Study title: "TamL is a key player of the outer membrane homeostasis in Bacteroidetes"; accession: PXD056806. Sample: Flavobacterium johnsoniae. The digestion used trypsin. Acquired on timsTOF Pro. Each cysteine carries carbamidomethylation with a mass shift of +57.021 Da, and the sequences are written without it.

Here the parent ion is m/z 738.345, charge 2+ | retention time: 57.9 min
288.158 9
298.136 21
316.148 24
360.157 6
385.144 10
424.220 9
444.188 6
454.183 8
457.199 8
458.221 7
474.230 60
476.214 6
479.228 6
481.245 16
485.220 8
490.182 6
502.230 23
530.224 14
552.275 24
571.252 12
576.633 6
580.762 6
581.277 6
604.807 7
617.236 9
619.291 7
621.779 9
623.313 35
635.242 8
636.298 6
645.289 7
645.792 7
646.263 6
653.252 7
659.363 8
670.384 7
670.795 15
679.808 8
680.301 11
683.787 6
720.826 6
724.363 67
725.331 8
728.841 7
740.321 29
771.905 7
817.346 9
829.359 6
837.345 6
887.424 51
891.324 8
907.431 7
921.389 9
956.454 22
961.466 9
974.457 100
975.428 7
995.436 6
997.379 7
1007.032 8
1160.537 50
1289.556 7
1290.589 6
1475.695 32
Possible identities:
* VSEWSYTAAGNYK - 0.99
Matched intensity: 62% | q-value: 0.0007 | Specificity: one end was not made by the enzyme
Peak labels:
288.158 9 a3
298.136 21 b3-18
316.148 24 b3
360.157 6 unknown
385.144 10 unknown
424.220 9 y3
444.188 6 unknown
454.183 8 unknown
457.199 8 unknown
458.221 7 unknown
474.230 60 a4
476.214 6 unknown
479.228 6 y9-17(2+)
481.245 16 y4
485.220 8 unknown
490.182 6 unknown
502.230 23 b4
530.224 14 unknown
552.275 24 y5
571.252 12 b5-18
576.633 6 unknown
580.762 6 y10(2+)
581.277 6 unknown
604.807 7 unknown
617.236 9 unknown
619.291 7 unknown
621.779 9 unknown
623.313 35 y6
635.242 8 unknown
636.298 6 y11-18(2+)
645.289 7 y11(2+)
645.792 7 y11(2+) M+1
646.263 6 unknown
653.252 7 unknown
659.363 8 unknown
670.384 7 unknown
670.795 15 unknown
679.808 8 y12-18(2+)
680.301 11 y12-17(2+)
683.787 6 unknown
720.826 6 unknown
724.363 67 y7
725.331 8 unknown
728.841 7 unknown
740.321 29 unknown
771.905 7 unknown
817.346 9 unknown
829.359 6 unknown
837.345 6 unknown
887.424 51 y8
891.324 8 unknown
907.431 7 unknown
921.389 9 unknown
956.454 22 y9-18
961.466 9 unknown
974.457 100 y9
975.428 7 unknown
995.436 6 b9
997.379 7 unknown
1007.032 8 unknown
1160.537 50 y10
1289.556 7 y11
1290.589 6 unknown
1475.695 32 unknown